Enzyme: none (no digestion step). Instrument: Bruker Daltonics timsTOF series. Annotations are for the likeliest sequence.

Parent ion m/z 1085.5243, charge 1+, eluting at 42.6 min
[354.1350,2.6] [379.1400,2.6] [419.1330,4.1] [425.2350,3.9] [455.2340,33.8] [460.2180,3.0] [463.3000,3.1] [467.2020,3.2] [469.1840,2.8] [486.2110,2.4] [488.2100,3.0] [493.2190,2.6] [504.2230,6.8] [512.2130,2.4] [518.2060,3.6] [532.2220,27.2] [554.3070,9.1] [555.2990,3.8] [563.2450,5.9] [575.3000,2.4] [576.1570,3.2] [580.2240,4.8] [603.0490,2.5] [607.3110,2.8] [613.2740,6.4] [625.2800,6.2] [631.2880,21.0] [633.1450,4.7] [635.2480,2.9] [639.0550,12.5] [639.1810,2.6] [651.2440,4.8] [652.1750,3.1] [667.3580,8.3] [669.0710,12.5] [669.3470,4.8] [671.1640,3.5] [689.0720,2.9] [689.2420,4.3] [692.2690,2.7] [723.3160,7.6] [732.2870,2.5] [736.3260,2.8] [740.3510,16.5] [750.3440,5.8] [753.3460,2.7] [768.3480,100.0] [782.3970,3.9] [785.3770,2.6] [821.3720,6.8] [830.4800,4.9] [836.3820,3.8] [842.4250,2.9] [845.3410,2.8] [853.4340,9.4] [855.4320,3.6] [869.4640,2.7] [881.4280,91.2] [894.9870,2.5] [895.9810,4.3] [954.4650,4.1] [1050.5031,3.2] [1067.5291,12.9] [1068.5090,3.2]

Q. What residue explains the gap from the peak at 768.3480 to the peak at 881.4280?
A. The observed gap, 113.0800, agrees with the residue mass of leucine or isoleucine (L/I), 113.0841.

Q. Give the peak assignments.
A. y3+ 455.2340 | y4+ 554.3070 | y6+ 782.3970 | y7+ 869.4640 | b4+ 419.1330 | b5+ 532.2220 | b6+ 631.2880 | b7+ 768.3480 | b8+ 881.4280 | b6-H2O+ 613.2740 | b7-H2O+ 750.3440 | a5+ 504.2230 | a7+ 740.3510 | a8+ 853.4340 | prec-H2O+ 1067.5291 | prec-NH3+ 1068.5090 | int(IVHI) 463.3000

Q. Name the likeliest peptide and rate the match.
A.
- DTSDIVHIW | confident, 99%

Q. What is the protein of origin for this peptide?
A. Centromere protein U (CENPU, Q71F23), residues 230 to 238.